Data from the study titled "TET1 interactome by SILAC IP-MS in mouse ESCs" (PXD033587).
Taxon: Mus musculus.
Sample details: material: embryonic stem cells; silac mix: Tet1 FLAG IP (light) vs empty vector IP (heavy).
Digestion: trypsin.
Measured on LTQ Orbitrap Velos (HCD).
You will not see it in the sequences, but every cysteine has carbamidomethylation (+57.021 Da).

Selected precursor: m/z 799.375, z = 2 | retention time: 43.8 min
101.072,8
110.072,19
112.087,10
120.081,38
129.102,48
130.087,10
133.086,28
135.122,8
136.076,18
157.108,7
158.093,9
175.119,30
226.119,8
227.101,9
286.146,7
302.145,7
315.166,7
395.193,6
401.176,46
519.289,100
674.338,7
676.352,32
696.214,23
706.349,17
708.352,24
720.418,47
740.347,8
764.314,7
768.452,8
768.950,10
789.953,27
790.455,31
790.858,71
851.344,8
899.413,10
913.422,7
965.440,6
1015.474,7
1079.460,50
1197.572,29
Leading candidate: REDSFESLDSLGSR - 0.90
PTMs: none
Elemental formula: C65H104N20O27
Calculated monoisotopic mass: 1596.7380 Da
Share of listed intensity explained: 49%
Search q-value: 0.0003
Source protein: LIM domain only 7 (Lmo7, A0AAQ4VMW3)
Protein positions: 191-204
Species: Mus musculus
Observed mass: 1596.735 Da
Residues whose order the peaks leave open: R1-E2, S4-E6, L8-D9, S10-S13
Peak assignments: y1+ (175.119) | y5+ (519.289) | y11+ (1197.572) | b2+ (286.146) | b3+ (401.176) | b6+ (764.314) | b7+ (851.344) | b9+ (1079.460) | y1-H2O+ (157.108) | y1-NH3+ (158.093) | y3-NH3+ (302.145) | p-NH3++ (790.858) | imm(R-NH3) (112.087) | imm(F) (120.081)